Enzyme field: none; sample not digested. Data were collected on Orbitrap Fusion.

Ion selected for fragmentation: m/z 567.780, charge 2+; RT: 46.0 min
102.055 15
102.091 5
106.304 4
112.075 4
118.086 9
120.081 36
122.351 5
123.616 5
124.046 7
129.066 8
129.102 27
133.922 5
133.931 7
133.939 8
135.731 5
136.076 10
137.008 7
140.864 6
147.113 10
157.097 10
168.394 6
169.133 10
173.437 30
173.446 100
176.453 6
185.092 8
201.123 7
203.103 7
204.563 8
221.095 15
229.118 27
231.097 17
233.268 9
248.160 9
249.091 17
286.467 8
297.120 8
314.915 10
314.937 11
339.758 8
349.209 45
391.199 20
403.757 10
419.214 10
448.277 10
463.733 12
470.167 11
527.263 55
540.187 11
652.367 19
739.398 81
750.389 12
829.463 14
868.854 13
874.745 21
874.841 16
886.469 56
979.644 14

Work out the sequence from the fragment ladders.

With m/z 567.780 and charge 2+, the precursor has a neutral mass of 1133.545 Da.

The y-ion series, read from the C-terminus, with a start of 19.018 (water plus a proton):
y1 147.113: +128.095 = K
y2 248.160: +101.047 = T
y3 349.209: +101.049 = T
y4 448.277: +99.068 = V
y6 652.367: +204.090 = maybe F + G; order not shown
y7 739.398: +87.031 = S
y8 886.469: +147.071 = F
How far from the last y ion to MH+? 248.08 = maybe M(+15.99) + T; order not shown

Sequence with mass gaps: [gap 248.08]FS[gap 204.090]VTTK.

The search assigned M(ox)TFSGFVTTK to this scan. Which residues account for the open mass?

248.08 = M(ox)T (calculated 248.083)
204.090 = GF (calculated 204.090)
Peptide mass: 1133.543 Da (calculated).

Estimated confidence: 99%
Identified fragments: 147.11: y(1)+, 248.16: y(2)+, 349.21: y(3)+, 448.28: y(4)+, 652.37: y(6)+, 739.40: y(7)+, 886.47: y(8)+, 249.09: b(2)+, 129.10: y(1)-H2O+, 185.09: b(2)-CH4SO+, 221.10: a(2)+, 391.20: internal-SGFV, 120.08: imm. F